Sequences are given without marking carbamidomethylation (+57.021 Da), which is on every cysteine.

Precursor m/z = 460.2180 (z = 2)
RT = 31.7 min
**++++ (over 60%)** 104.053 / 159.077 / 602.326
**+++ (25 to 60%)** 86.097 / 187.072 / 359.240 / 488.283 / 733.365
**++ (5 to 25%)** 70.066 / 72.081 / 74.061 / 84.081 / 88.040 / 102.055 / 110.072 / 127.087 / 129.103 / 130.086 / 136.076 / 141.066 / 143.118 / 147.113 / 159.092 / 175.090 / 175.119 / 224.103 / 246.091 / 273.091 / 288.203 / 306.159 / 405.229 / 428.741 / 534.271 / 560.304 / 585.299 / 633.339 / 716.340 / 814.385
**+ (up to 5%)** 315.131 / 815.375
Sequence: DAMNEALR 99%
Modifications: none; Molecular formula: C36H62N12O14S; Monoisotopic mass: 918.4229 Da; Matched intensity: 72%; Bonds covered: 6 of 7; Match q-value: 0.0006
Peak assignments:
- imm. L/I, 86.10
- a1, 88.04
- imm. E, 102.06
- imm. M, 104.05
- a2, 159.08
- y1, 175.12
- b2, 187.07
- int. MN, 246.09
- y2, 288.20
- int. NEA, 315.13
- y3, 359.24
- y4, 488.28
- y5-NH3, 585.30
- y5, 602.33
- y6-NH3, 716.34
- y6, 733.37

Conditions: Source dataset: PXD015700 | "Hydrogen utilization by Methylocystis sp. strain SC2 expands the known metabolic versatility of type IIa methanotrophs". The origin of the sample is Methylocystis hydrogenophila. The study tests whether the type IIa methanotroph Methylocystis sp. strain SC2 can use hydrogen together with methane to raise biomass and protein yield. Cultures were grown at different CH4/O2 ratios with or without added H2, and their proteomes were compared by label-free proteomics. Cell pellets lysed by sonication in 2% sodium deoxycholate with TCEP at 95 °C, alkylated with iodoacetamide, digested with LysC and trypsin, SDC removed with TFA, C18 desalted; label-free LC-MS/MS on Q Exactive. Sample conditions: strain: SC2; material: cells. The proteins had been digested by trypsin. The instrument was Q Exactive.